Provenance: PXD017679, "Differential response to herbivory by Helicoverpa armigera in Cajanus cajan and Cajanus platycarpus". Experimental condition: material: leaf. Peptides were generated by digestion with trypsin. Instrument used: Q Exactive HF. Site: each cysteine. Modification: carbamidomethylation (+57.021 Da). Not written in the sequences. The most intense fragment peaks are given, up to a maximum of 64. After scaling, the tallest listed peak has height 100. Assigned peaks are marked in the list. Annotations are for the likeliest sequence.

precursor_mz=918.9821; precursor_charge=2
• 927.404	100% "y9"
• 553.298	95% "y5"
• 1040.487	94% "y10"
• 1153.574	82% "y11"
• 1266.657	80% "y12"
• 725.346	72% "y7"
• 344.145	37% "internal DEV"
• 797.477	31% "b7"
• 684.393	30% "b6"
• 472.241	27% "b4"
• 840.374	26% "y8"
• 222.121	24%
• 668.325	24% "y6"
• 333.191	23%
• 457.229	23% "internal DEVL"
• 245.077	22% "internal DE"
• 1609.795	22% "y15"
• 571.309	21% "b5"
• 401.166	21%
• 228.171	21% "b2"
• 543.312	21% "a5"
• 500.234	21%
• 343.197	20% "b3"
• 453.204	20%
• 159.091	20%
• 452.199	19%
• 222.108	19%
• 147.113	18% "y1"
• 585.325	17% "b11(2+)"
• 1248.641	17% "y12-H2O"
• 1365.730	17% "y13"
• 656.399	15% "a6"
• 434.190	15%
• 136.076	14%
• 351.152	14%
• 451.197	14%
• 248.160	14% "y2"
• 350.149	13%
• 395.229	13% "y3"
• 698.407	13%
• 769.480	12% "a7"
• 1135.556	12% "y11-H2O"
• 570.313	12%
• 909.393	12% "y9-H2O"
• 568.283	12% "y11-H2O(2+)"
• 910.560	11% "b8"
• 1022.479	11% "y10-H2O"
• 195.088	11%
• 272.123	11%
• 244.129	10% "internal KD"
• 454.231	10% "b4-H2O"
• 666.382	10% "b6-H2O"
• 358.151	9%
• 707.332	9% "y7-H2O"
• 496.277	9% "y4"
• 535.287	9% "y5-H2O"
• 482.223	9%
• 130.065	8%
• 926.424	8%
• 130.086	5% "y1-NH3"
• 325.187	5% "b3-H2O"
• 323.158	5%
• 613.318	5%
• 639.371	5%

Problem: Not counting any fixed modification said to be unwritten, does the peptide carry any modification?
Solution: Yes, modified as follows: deamidation on N12.

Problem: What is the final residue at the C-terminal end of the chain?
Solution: Lysine, K.

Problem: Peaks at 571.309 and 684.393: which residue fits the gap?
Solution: Spacing 113.084 -> leucine or isoleucine (L/I), residue mass 113.084.

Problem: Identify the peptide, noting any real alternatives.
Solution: VKDEVLLLSDGN[Deamidated]GTFTK
Certainty: 99%